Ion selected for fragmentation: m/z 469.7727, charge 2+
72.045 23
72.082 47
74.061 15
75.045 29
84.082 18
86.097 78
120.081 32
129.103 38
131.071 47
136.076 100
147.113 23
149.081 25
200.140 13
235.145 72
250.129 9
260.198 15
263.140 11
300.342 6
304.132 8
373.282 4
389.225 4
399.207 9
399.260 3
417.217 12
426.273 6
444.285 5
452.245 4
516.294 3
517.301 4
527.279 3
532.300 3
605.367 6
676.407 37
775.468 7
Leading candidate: YVAMTLIK
Match confidence: 99%
PTMs: none | Share of listed intensity explained: 67% | Backbone bonds with an ion: 5 of 7 | Protein's organism: Plasmodium falciparum
Annotated peaks: V immonium = 72.08; T immonium = 74.06; K-NH3 immonium = 84.08; L/I immonium = 86.10; y1-H2O = 129.10; Y immonium = 136.08; y1 = 147.11; a2 = 235.15; y2 = 260.20; b2 = 263.14; AMT internal = 304.13; y3 = 373.28; AMTL internal = 417.22; y5 = 605.37; y6 = 676.41

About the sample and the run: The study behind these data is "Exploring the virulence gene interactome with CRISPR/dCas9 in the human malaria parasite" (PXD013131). Derived from Plasmodium falciparum 3D7. Sample details: strain: 3D7. Cleavage enzyme: trypsin. For these measurements the instrument was Q Exactive HF-X and fragmentation was done by HCD.